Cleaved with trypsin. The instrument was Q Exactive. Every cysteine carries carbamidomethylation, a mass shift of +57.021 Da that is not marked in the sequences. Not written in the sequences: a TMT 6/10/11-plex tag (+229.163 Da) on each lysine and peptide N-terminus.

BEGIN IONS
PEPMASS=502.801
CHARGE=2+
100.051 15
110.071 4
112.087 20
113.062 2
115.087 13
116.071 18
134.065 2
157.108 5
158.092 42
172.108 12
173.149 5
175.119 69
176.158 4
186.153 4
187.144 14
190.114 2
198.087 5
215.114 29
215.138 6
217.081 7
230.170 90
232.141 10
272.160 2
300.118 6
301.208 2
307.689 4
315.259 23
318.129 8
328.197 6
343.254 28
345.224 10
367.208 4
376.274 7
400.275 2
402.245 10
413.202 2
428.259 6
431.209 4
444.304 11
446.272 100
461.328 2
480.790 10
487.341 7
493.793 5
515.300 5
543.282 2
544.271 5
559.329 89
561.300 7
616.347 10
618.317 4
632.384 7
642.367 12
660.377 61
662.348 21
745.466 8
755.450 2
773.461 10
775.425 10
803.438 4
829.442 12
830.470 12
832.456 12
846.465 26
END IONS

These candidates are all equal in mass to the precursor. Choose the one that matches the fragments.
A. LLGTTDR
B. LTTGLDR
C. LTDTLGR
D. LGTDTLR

Answer: C, LTDTLGR. For the b and y ions, the match counts are 4 for A, 6 for B, 11 for C and 6 for D.

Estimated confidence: almost certain, 99%
Interpreted peaks: Imm-R-NH3 = 112.087; y1-H2O = 157.108; y1-NH3 = 158.092; y1 = 175.119; int(TL-CO) = 187.144; y2-NH3 = 215.114; int(TL) = 215.138; int(TD) = 217.081; intact tag = 230.170; y2 = 232.141; int(TLG) = 272.160; int(TDT-H2O) = 300.118; a1 = 315.259; int(TDT) = 318.129; y3-NH3 = 328.197; b1 = 343.254; y3 = 345.224; y4-H2O = 428.259; b2 = 444.304; y4 = 446.272; parent-H2O²⁺ = 493.793; y5-NH3 = 544.271; b3 = 559.329; y5 = 561.300; a4 = 632.384; b4-H2O = 642.367; b4 = 660.377; y6 = 662.348; a5 = 745.466; b5-H2O = 755.450; b5 = 773.461